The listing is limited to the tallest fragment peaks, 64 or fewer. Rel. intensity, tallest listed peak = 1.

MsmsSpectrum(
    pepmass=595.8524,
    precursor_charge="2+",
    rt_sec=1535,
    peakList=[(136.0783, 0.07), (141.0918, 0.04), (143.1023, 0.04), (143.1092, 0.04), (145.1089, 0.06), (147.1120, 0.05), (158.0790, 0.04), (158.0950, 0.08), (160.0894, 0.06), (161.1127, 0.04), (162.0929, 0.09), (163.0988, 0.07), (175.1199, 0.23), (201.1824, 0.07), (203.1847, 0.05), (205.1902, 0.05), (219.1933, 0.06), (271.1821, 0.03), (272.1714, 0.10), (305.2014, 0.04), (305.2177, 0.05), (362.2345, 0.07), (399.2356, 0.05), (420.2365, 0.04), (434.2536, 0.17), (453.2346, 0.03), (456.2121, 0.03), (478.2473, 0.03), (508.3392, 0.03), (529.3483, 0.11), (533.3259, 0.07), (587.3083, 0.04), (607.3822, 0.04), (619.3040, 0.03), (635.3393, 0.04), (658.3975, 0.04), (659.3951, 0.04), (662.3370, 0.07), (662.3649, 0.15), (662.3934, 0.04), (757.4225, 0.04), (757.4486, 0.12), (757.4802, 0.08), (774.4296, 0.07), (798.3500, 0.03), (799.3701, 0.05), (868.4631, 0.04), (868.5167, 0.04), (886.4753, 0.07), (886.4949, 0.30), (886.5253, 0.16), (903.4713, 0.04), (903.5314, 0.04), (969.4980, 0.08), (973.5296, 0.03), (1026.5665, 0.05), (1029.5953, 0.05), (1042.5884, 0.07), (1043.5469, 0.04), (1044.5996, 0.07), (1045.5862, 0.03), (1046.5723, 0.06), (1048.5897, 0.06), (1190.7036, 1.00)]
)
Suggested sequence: [iTRAQ8plex]-EVEIQLR - 0.90
Mods: an iTRAQ 8-plex tag on the N-terminus
Chemical formula: C45[13C]7H91N14[15N]O16
Theoretical neutral mass: 1189.6973 Da
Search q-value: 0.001
Protein match: Laminin subunit alpha 3 (LAMA3, A0ABI7WDR3)
Species: Felis catus
Fragment ions: 1190.70 -> p; 175.12 -> y1; 434.25 -> b1; 662.36 -> b3; 757.45 -> y6; 529.35 -> y4; 158.10 -> y1-NH3; 886.48 -> b5-NH3; 533.33 -> b2; 399.24 -> y3-NH3; 658.40 -> y5

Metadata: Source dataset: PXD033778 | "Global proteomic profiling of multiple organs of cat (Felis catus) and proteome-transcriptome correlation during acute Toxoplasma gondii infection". The biological source of the sample is Felis catus. Sample conditions: time: 7 days post-infection. Proteins were subjected to digestion with trypsin. The instrument in this experiment was TripleTOF 5600.